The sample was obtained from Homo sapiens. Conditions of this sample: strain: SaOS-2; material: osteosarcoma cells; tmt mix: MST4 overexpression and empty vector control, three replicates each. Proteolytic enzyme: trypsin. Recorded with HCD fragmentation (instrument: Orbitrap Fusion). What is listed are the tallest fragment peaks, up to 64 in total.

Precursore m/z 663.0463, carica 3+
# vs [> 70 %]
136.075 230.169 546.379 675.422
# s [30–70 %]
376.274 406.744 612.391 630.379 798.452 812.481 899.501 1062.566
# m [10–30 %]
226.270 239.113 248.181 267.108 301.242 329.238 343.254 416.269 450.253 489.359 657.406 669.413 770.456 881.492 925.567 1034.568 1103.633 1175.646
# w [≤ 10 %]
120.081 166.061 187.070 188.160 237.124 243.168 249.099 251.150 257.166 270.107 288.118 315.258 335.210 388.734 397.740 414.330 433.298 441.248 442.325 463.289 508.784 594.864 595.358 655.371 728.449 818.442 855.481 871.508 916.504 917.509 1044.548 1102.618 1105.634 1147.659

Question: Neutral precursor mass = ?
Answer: 1986.117 Da, where the mass equals 3 times (m/z − 1.00728).

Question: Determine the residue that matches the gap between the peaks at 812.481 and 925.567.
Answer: Observed difference: 113.086. Matching residue: leucine or isoleucine (L/I). Residue mass: 113.084.

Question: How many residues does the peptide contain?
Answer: 14 residues.

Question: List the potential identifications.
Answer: {"(tmt)-VSPVGETYIHEGLK(tmt)": "99%"}

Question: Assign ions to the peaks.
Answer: Y immonium at 136.075, int GE at 187.070, cleaved tag at 230.169, int HE-28 at 239.113, int HE-18 at 249.099, int IH at 251.150, int HE at 267.108, int GET-18 at 270.107, int GET at 288.118, a1 at 301.242, b1 at 329.238, y1 at 376.274, y5-18^2 at 397.740, y5^2 at 406.744, b2 at 416.269, y6^2 at 463.289, y2 at 489.359, y3 at 546.379, b4 at 612.391, y4-18 at 657.406, b5 at 669.413, y4 at 675.422, a6 at 770.456, b6 at 798.452, y5 at 812.481, a7 at 871.508, b7-18 at 881.492, b7 at 899.501, y6 at 925.567, a8 at 1034.568, b8-18 at 1044.548, b8 at 1062.566, a9 at 1147.659, b9 at 1175.646